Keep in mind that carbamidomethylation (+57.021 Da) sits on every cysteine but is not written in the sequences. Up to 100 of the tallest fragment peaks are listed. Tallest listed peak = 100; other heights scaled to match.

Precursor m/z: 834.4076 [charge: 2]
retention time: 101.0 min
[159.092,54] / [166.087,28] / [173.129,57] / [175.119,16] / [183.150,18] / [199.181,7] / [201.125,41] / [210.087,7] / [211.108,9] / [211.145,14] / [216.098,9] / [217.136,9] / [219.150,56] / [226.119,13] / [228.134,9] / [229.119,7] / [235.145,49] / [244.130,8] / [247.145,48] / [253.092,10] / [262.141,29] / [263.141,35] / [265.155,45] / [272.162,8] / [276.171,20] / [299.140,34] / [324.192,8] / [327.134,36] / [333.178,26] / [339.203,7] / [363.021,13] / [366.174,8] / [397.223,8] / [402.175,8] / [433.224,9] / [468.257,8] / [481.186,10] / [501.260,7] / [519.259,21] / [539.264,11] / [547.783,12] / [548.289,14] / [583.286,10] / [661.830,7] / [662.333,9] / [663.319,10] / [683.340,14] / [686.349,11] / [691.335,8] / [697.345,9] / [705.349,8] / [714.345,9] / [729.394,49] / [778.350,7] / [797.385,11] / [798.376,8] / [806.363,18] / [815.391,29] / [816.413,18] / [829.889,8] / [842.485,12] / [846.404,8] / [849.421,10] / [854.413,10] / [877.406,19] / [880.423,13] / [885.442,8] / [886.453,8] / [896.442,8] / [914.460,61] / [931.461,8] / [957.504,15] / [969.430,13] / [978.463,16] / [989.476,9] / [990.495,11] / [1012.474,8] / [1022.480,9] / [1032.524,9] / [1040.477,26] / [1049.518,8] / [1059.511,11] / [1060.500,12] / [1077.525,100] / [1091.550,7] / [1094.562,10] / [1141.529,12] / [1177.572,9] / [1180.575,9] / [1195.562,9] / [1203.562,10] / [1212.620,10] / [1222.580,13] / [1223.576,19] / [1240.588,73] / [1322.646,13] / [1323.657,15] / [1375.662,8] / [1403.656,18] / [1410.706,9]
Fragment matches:
166.087 y1 +F
265.155 y2 +V
201.125 b2 +SL
272.162 b3 +A
686.349 b7
815.391 b8 +E
914.460 b9 +V
1077.525 b10 +Y
539.264 b10++
1240.588 b11 +Y
1403.656 b12 +Y
247.145 y2-H2O
797.385 b8-H2O
896.442 b9-H2O
1059.511 b10-H2O
1060.500 b10-NH3
1222.580 b11-H2O
173.129 a2
1375.662 a12
1223.576 b11-H2O isotope
Interpretation: SLADGNKEVYYYVF, good, 90%
Formula: C79H110N16O24
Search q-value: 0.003
Measured neutral mass: 1666.801 Da
Specificity: one end was not made by the enzyme
Stretches of unproven order: S1-L2, D4-K7

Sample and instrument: organism=Bombyx mori. The sample: material: whole animal; time: pupa, day 3 post-pupation; stage: pupa. The peptides result from digestion with trypsin. Recorded with HCD fragmentation (instrument: Orbitrap Exploris 480).